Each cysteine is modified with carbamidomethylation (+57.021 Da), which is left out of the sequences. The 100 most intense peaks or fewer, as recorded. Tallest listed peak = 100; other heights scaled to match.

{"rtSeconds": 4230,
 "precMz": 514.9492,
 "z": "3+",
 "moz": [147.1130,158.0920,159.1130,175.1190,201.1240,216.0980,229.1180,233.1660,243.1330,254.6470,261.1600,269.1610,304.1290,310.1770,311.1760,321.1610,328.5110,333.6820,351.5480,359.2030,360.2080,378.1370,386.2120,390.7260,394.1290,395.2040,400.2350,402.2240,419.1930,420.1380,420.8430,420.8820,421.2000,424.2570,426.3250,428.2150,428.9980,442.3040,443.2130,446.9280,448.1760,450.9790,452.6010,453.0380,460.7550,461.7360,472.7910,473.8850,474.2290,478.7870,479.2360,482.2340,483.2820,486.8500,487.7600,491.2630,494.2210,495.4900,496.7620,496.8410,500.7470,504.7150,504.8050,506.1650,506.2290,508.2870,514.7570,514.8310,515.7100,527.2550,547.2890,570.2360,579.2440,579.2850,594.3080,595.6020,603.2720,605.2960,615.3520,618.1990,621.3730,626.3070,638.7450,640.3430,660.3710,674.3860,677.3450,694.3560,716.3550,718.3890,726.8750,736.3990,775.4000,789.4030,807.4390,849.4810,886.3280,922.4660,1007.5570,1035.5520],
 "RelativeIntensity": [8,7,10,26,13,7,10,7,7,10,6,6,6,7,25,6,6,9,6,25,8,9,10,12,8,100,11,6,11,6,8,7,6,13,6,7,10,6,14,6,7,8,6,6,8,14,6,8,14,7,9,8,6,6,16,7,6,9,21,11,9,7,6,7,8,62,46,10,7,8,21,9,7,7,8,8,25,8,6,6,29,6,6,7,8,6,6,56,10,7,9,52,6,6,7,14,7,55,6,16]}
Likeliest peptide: FKGDVFIDLIGYR, 99%
Theoretical neutral mass: 1541.8242 Da
Mass error: +1.0 ppm
Matched intensity: 43%
Backbone bonds with an ion: 7 of 12
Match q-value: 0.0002
Protein: 2-oxoglutarate dehydrogenase, mitochondrial (TGME49_244200, S8F732)
Position in protein: 569-581
Species: Toxoplasma gondii
Precursor neutral mass: 1541.826 Da
Order not fixed by the main ion series: F1-V5, G11-Y12
Peak labels: y1 +R = 175.1190 | y3 +GY = 395.2040 | y4 +I = 508.2870 | y4^2 = 254.6470 | y5 +L = 621.3730 | y6 +D = 736.3990 | y7 +I = 849.4810 | b5 = 547.2890 | b6 +F = 694.3560 | b7 +I = 807.4390 | b8 +D = 922.4660 | b8^2 = 461.7360 | b9 +L = 1035.5520 | y1-17 = 158.0920 | y4-17 = 491.2630 | y6-18 = 718.3890 | b4-17^2 = 216.0980 | a9 = 1007.5570 | internal ID-28 = 201.1240 | internal ID = 229.1180 | internal FI-28 = 233.1660 | internal FI = 261.1600 | internal GDVF = 419.1930

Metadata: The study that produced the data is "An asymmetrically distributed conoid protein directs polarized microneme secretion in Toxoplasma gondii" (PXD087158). The sample was prepared from Toxoplasma gondii ME49. Conditions of this sample: extract: streptavidin enrichment of biotinylated proteins, in-gel tryptic digest. The protein sample was treated with trypsin for digestion.